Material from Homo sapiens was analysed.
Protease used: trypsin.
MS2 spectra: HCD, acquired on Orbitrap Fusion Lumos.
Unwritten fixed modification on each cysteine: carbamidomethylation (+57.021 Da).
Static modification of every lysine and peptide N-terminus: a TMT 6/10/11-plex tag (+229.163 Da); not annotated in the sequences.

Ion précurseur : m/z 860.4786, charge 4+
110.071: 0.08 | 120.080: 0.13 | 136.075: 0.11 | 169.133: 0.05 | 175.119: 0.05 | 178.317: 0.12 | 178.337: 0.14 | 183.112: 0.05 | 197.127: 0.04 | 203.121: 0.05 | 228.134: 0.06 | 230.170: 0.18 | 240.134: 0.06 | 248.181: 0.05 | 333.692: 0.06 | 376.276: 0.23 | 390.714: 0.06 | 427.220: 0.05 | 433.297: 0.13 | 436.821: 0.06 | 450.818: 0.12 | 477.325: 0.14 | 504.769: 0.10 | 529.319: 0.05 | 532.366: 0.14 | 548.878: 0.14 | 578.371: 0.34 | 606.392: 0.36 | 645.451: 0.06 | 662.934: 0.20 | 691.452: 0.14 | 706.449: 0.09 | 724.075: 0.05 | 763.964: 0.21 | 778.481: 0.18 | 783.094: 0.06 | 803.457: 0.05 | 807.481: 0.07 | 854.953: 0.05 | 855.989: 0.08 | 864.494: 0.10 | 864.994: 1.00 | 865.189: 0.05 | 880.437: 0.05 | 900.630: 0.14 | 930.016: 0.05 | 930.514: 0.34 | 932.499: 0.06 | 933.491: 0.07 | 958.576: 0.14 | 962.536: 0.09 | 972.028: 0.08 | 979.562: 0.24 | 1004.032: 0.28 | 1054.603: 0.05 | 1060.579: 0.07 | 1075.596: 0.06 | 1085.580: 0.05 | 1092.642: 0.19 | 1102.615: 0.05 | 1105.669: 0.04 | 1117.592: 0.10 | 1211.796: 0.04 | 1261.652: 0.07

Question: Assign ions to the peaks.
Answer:
y_1: 376.276
y_2: 477.325
y_3: 578.371
y_4: 691.452
y_5: 778.481
y_7: 979.562
y_8: 1092.642
b_4: 900.630
b_4++: 450.818
b_6++: 548.878
b_7++: 606.392
b_8++: 662.934
b_9++: 706.449
b_10++: 763.964
b_11++: 807.481
b_12++: 864.994
b_13++: 930.514
b_14++: 1004.032
b_15++: 1060.579
b_16++: 1117.592
y_7-NH3: 962.536
int PV-CO: 169.133
int PV: 197.127
int LN: 228.134
cleaved tag: 230.170

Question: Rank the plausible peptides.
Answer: {"KISIPVDISDSDMM[Oxidation]LNIINSSITTK": "fairly high, 95%", "KISIPVDISDSDM[Oxidation]MLNIINSSITTK": "very low, 5%"}
The peaks do not settle the modification site.

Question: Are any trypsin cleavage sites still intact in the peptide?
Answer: Missed cleavage count: 1; located after K1.

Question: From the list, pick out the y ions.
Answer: y1, y2, y3, y4, y5, y7 and y8.

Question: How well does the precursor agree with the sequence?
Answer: The m/z should be 860.4815 in theory, so the error is -3.4 ppm.